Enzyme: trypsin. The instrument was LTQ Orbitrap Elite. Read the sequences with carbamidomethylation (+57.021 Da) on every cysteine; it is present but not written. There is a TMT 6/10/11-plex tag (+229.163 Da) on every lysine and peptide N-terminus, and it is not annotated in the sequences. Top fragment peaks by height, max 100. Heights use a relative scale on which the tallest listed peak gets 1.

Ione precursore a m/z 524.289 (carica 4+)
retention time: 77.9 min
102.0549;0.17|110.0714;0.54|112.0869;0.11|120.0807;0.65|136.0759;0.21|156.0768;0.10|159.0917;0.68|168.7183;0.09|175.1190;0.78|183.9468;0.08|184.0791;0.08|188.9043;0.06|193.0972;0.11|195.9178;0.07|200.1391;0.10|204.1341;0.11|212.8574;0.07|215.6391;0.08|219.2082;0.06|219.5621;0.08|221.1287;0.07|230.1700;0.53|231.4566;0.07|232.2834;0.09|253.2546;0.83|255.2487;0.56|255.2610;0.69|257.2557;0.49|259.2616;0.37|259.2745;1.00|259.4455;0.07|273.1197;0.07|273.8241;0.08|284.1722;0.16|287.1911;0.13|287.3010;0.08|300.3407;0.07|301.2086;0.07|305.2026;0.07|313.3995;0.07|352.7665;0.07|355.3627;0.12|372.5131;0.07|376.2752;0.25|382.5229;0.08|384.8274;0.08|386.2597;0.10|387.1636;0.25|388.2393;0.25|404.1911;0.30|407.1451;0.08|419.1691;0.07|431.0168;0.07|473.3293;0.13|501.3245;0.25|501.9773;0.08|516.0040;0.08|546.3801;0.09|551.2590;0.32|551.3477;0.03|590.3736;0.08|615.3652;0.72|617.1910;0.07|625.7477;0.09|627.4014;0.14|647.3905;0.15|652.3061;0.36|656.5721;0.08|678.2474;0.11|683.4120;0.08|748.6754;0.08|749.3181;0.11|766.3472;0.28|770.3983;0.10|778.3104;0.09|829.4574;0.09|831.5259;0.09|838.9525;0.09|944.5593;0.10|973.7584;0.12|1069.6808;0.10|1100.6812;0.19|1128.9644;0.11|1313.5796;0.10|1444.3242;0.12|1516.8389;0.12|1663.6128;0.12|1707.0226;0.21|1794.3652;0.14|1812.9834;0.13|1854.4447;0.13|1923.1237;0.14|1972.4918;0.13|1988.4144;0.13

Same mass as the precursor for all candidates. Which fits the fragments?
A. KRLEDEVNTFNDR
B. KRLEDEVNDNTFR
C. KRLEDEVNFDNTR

A, peptide KRLEDEVNTFNDR.

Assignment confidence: secure
Matched peaks: 175.1190 -> y1+ +R | 404.1911 -> y3+ +ND | 551.2590 -> y4+ +F | 652.3061 -> y5+ +T | 766.3472 -> y6+ +N | 1100.6812 -> b5+ | 615.3652 -> b6++ +E | 273.1197 -> y2-NH3+ | 387.1636 -> y3-NH3+ | 749.3181 -> y6-NH3+ | 102.0549 -> immonium E | 112.0869 -> immonium R-NH3 | 120.0807 -> immonium F | 230.1700 -> intact tag